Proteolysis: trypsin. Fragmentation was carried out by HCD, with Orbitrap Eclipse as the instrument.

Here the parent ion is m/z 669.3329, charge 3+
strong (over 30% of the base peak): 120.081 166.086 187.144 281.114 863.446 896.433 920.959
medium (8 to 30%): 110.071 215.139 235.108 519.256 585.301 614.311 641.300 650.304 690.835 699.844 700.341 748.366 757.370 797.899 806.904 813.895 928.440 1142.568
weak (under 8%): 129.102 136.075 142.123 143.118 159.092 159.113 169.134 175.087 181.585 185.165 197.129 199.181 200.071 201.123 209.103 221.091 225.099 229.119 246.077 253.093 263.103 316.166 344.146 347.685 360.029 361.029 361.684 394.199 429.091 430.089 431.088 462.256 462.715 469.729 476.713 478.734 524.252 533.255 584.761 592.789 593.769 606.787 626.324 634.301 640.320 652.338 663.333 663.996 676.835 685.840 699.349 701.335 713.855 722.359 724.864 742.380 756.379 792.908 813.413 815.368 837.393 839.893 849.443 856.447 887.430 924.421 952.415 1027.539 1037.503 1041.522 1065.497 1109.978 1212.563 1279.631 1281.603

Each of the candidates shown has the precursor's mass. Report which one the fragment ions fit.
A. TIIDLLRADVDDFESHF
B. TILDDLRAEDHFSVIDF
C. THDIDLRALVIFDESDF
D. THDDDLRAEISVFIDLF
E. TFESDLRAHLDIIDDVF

B

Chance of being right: 99%
Fragment annotation:
- y1, 166.086
- y2, 281.114
- y3, 394.199
- y12++, 724.864
- y14++, 839.893
- y15++, 896.433
- b2, 215.139
- b9, 1027.539
- b10, 1142.568
- b11, 1279.631
- b11++, 640.320
- b12++, 713.855
- b13++, 757.370
- b14++, 806.904
- b15++, 863.446
- b16++, 920.959
- y2-H2O, 263.103
- y15-H2O++, 887.430
- b2-H2O, 197.129
- b13-H2O++, 748.366
- b14-H2O++, 797.899
- a2, 187.144
- p-H2O+++, 663.333
- LD-CO internal, 201.123
- DH-CO internal, 225.099
- LD internal, 229.119
- FS internal, 235.108
- DH internal, 253.093
- LDD internal, 344.146
- imm(H), 110.071
- imm(F), 120.081